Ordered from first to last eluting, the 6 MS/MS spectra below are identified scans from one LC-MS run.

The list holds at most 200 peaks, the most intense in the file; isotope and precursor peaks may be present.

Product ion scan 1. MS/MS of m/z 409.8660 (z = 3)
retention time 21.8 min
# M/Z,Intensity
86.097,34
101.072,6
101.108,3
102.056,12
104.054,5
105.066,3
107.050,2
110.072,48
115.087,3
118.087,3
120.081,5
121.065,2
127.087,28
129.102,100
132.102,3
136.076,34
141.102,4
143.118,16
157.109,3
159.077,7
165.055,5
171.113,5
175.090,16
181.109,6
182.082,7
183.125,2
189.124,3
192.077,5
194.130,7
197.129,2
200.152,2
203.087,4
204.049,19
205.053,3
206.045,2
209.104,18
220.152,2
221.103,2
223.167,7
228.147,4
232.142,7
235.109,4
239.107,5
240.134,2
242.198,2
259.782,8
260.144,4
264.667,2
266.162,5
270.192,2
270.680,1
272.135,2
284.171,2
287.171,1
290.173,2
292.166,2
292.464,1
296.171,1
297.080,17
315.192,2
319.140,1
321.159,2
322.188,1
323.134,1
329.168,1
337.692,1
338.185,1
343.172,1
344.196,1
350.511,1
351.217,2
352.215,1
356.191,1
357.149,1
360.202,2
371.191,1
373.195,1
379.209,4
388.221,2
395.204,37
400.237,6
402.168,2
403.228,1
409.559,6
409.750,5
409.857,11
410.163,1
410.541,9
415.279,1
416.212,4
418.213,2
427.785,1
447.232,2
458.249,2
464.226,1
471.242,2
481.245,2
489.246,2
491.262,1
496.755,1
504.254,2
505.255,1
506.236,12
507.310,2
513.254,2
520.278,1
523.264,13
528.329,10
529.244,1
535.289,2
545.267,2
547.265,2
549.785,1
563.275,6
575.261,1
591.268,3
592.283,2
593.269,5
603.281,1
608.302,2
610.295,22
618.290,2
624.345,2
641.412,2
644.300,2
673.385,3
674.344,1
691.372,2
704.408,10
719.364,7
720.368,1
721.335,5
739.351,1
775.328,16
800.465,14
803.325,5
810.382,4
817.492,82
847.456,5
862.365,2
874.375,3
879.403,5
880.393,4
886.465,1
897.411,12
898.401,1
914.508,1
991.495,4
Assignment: AMKSAESQGRY (confidence 99%)
Molecular formula: C50H82N16O18S; Precursor error: +3.9 ppm; Protein match: HEAT repeat-containing protein 5A (HEATR5A, Q86XA9); Protein positions: 144-154; Measured neutral mass: 1226.576 Da
Peaks accounted for: Q immonium at 101.072, K immonium at 101.108, E immonium at 102.056, M immonium at 104.054, Y immonium at 136.076, a2 at 175.090, y1 at 182.082, b2 at 203.087, int(KSA) at 287.171, y2-NH3 at 321.159, y2 at 338.185, y3 at 395.204, int(KSAE) at 416.212, b4 at 418.213, b5-H2O at 471.242, b5 at 489.246, y9-H2O++ at 504.254, y4-H2O at 505.255, y4-NH3 at 506.236, y9++ at 513.254, y4 at 523.264, y5-H2O at 592.283, y5-NH3 at 593.269, y5 at 610.295, b6 at 618.290, y6-H2O at 721.335, y6 at 739.351, y7 at 810.382, y8-H2O at 879.403, y8-NH3 at 880.393, y8 at 897.411

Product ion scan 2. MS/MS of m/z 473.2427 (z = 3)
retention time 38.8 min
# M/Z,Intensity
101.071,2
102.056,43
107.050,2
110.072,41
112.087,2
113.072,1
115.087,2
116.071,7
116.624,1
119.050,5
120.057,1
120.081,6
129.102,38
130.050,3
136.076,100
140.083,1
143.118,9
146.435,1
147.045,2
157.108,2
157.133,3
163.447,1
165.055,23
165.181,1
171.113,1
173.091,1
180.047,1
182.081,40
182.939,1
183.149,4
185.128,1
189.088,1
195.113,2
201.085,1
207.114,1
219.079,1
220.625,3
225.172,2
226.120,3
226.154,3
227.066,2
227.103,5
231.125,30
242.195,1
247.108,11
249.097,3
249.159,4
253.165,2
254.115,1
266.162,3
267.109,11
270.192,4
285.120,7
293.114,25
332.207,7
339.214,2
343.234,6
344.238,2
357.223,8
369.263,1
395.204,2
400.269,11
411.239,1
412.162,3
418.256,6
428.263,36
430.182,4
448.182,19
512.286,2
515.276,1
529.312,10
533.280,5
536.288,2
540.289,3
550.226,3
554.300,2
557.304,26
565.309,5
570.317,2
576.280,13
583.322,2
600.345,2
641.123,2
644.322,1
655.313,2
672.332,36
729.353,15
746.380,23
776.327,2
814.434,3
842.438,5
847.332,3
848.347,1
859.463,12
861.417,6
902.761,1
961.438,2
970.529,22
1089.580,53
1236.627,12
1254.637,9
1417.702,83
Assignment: RISAEDGLKHEY (confidence 99%)
Molecular formula: C61H96N18O21; Precursor error: +4.6 ppm; Measured neutral mass: 1416.706 Da
Peaks accounted for: E immonium at 102.056, H immonium at 110.072, R-NH3 immonium at 112.087, Y immonium at 136.076, int(GL-CO) at 143.118, int(GL) at 171.113, int(AE-CO) at 173.091, y1 at 182.081, int(AE) at 201.085, a2 at 242.195, int(HE-H2O) at 249.097, b2-NH3 at 253.165, int(KH) at 266.162, int(HE) at 267.109, b2 at 270.192, y2-H2O at 293.114, b3-H2O at 339.214, b3 at 357.223, int(KHE) at 395.204, a4 at 400.269, b4-NH3 at 411.239, b4 at 428.263, y3 at 448.182, a5 at 529.312, b10++ at 554.300, b5 at 557.304, y4 at 576.280, b6 at 672.332, b7 at 729.353, y6 at 746.380, b8 at 842.438, y7 at 861.417, b9 at 970.529, b10-H2O at 1089.580, b11 at 1236.627, precursor at 1417.702

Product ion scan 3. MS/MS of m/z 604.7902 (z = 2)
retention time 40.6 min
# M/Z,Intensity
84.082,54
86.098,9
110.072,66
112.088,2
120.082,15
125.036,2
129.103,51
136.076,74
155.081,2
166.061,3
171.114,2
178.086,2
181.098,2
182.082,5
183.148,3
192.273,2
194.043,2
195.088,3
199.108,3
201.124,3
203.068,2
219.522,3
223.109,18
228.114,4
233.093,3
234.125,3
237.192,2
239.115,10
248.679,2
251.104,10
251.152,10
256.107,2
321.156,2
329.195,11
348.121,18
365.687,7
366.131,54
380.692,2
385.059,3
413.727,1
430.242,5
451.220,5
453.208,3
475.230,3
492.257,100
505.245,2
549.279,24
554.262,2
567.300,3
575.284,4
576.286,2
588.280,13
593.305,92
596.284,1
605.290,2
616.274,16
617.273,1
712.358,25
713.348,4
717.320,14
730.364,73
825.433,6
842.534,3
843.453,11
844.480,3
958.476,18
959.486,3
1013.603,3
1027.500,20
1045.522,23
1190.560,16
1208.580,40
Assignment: YSDLHTPGRY (confidence 99%)
Molecular formula: C54H77N15O17; Precursor error: +3.0 ppm; Protein match: Patched domain-containing protein 4 (PTCHD4, Q6ZW05); Protein positions: 102-111; Measured neutral mass: 1207.566 Da
Peaks accounted for: L/I immonium at 86.098, H immonium at 110.072, R-NH3 immonium at 112.088, Y immonium at 136.076, int(PG) at 155.081, int(TP-CO) at 171.114, int(TP-H2O) at 181.098, y1 at 182.082, int(TP) at 199.108, int(SD) at 203.068, a2 at 223.109, b2-H2O at 233.093, int(HT) at 239.115, b2 at 251.104, int(LH) at 251.152, y2-NH3 at 321.156, b3-H2O at 348.121, y6++ at 365.687, b3 at 366.131, int(SDLH) at 453.208, y4-NH3 at 475.230, y4 at 492.257, b9-H2O++ at 505.245, a5 at 588.280, y5 at 593.305, b5 at 616.274, b5 isotope at 617.273, y6-H2O at 712.358, b6 at 717.320, y6 at 730.364, y7-H2O at 825.433, y7 at 843.453, y8 at 958.476, y8 isotope at 959.486, b9 at 1027.500, precursor at 1208.580

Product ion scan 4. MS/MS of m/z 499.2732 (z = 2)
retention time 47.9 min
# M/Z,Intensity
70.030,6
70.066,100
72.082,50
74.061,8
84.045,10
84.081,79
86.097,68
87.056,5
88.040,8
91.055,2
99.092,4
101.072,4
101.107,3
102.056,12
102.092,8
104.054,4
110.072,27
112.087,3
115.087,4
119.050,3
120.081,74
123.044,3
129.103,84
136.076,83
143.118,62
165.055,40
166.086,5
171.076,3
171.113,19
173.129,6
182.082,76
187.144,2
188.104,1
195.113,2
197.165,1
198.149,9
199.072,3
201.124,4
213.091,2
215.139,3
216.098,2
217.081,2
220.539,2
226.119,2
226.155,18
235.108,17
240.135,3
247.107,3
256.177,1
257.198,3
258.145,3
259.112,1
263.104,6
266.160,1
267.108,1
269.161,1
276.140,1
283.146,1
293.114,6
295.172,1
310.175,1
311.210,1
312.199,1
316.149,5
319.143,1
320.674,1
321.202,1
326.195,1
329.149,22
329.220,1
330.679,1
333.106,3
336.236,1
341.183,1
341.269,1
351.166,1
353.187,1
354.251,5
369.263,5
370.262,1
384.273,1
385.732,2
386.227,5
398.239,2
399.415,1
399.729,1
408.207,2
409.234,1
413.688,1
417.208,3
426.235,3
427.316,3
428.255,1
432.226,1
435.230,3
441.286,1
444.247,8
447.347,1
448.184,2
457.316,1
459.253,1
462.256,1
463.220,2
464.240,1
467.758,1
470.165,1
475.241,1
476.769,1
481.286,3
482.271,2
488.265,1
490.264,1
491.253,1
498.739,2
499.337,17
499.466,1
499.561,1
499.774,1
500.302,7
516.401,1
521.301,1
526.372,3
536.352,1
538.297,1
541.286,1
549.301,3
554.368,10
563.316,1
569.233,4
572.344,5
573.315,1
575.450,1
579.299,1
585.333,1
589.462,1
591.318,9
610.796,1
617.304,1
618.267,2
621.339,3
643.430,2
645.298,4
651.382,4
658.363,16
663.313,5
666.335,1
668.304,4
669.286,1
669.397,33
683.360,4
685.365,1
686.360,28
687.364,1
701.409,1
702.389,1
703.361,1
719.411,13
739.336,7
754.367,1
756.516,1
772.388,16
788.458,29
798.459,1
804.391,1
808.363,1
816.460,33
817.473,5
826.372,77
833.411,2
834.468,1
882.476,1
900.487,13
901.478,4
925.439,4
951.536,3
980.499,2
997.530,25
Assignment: PKKSLDFY (confidence 99%)
Molecular formula: C48H72N10O13; Precursor error: +3.8 ppm; Protein match: Lactoylglutathione lyase (GLO1, Q04760); Protein positions: 42-49; Measured neutral mass: 996.532 Da
Peaks accounted for: P immonium at 70.066, K-NH3 immonium at 84.081, L/I immonium at 86.097, D immonium at 88.040, K immonium at 101.107, F immonium at 120.081, Y immonium at 136.076, y1 at 182.082, b2 at 226.155, int(KSL-H2O) at 311.210, int(SLD) at 316.149, b6-H2O++ at 326.195, y2 at 329.149, int(KSL) at 329.220, b3-H2O at 336.236, b3 at 354.251, b7-H2O++ at 399.729, b4 at 441.286, int(KSLD) at 444.247, int(KKSL) at 457.316, int(SLDF) at 463.220, precursor-H2O++ at 490.264, a5 at 526.372, b5-H2O at 536.352, b5 at 554.368, b6-H2O at 651.382, b6 at 669.397, y6 at 772.388, b7-H2O at 798.459, b7 at 816.460, y7-H2O at 882.476, y7 at 900.487

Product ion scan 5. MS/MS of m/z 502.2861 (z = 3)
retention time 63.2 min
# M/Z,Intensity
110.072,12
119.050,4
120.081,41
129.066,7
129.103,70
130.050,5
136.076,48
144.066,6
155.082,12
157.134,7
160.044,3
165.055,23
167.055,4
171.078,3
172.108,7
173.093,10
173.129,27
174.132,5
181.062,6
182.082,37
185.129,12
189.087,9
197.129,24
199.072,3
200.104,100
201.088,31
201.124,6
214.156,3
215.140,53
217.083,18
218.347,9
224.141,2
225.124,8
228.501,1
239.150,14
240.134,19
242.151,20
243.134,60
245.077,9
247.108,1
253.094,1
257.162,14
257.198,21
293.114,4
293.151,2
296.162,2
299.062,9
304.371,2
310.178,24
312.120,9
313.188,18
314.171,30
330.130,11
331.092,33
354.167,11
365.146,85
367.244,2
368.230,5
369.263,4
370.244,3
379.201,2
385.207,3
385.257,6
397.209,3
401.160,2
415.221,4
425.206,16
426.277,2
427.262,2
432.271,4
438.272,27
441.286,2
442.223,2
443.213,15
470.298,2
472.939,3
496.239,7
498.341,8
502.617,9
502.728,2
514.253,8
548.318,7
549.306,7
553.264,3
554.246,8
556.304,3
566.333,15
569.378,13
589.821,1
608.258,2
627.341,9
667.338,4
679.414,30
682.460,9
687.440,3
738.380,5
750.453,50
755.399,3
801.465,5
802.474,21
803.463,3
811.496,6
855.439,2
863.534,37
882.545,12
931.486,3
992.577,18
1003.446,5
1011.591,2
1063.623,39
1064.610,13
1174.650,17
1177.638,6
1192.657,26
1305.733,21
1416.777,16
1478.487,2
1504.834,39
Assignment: AQLEAELALQKKY (confidence 99%)
Molecular formula: C68H113N17O21; Precursor error: +4.5 ppm; Protein match: Pre-mRNA-splicing regulator WTAP (WTAP, Q15007); Protein positions: 181-193; Measured neutral mass: 1503.836 Da
Peaks accounted for: Y immonium at 136.076, a2 at 172.108, y1 at 182.082, b2 at 200.104, y2-NH3 at 293.151, b3-NH3 at 296.162, y2 at 310.178, int(EAE-H2O) at 312.120, b3 at 313.188, int(LEA) at 314.171, int(EAE) at 330.130, int(LQK) at 370.244, int(AELA) at 385.207, int(QKK) at 385.257, b4-NH3 at 425.206, y7++ at 432.271, y3 at 438.272, int(ALQK) at 441.286, b4 at 442.223, int(LEAE) at 443.213, b5-NH3 at 496.239, int(LQKK) at 498.341, y4-H2O at 548.318, y4-NH3 at 549.306, y4 at 566.333, b11-NH3++ at 589.821, y5 at 679.414, b7-NH3 at 738.380, y6 at 750.453, b7 at 755.399, y7 at 863.534, y8 at 992.577, y9 at 1063.623, y10-H2O at 1174.650, y10 at 1192.657, y11 at 1305.733, y12-NH3 at 1416.777, precursor at 1504.834

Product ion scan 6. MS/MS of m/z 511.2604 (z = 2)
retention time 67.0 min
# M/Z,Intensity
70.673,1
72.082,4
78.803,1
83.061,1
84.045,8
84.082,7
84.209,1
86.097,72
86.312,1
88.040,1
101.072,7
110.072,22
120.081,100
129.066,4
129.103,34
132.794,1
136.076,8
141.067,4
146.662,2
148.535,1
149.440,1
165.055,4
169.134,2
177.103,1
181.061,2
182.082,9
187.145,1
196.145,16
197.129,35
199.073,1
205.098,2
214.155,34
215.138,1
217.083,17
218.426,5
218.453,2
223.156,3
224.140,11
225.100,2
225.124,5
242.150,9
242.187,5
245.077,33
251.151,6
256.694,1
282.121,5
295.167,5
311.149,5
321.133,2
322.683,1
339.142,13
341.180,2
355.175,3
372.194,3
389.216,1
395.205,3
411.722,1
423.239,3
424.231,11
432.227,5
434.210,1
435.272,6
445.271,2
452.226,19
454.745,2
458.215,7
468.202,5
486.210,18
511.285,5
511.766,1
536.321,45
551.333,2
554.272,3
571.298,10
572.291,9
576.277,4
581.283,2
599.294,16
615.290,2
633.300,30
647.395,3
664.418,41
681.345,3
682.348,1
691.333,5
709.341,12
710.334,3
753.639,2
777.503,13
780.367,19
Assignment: QLFGGSHIY (confidence 99%)
Molecular formula: C48H68N12O13; Precursor error: +3.3 ppm; Measured neutral mass: 1020.506 Da
Peaks accounted for: Q-NH3 immonium at 84.045, L/I immonium at 86.097, a1 at 101.072, H immonium at 110.072, F immonium at 120.081, Y immonium at 136.076, int(FG-CO) at 177.103, y1 at 182.082, int(FG) at 205.098, a2 at 214.155, int(HI-CO) at 223.156, b2-H2O at 224.140, int(SH) at 225.100, b2-NH3 at 225.124, b2 at 242.150, int(HI) at 251.151, int(GSH) at 282.121, y2 at 295.167, int(GGSH) at 339.142, b7-H2O++ at 355.175, b3-NH3 at 372.194, b3 at 389.216, int(GSHI) at 395.205, b8-H2O++ at 411.722, y3 at 432.227, y5 at 576.277, y6-H2O at 615.290, y6 at 633.300, b7-H2O at 709.341, b7-NH3 at 710.334, y7 at 780.367

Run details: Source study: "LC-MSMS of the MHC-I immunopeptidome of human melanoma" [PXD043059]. The material is from Homo sapiens. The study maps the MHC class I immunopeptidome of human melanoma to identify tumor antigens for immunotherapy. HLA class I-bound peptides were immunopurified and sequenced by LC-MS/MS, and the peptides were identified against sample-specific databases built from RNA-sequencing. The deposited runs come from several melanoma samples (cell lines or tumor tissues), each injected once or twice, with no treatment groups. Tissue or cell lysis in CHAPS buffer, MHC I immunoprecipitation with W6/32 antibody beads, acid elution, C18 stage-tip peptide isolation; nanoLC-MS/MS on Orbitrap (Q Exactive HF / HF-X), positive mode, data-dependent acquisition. Conditions of this sample: extract: MHC class I immunoprecipitated peptides. Measurement was carried out with no protease digestion.